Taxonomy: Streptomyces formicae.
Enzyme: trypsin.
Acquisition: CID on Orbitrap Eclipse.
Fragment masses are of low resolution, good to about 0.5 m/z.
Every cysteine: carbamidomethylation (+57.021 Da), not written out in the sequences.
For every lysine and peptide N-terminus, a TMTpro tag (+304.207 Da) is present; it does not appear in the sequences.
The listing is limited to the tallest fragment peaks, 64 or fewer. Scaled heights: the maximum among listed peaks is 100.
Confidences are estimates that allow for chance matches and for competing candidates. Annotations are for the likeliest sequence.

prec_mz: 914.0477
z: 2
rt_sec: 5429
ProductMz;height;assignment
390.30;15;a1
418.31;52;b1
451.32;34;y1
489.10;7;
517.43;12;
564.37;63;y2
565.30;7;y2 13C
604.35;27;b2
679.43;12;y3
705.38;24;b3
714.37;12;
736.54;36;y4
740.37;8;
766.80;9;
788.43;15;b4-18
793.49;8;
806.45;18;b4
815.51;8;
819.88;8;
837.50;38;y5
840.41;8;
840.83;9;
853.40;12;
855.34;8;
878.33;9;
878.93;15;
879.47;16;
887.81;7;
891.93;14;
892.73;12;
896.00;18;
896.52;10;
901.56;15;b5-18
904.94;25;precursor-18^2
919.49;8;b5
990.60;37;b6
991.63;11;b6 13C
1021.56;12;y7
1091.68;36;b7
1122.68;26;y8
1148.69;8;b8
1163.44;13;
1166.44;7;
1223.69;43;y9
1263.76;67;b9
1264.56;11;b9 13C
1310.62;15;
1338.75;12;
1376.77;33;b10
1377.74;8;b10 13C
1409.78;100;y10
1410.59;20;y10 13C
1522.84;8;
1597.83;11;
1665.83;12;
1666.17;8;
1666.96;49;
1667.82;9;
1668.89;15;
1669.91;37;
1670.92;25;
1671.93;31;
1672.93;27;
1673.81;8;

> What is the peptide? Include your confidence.
IWTTLATGDIK (prob. 0.99)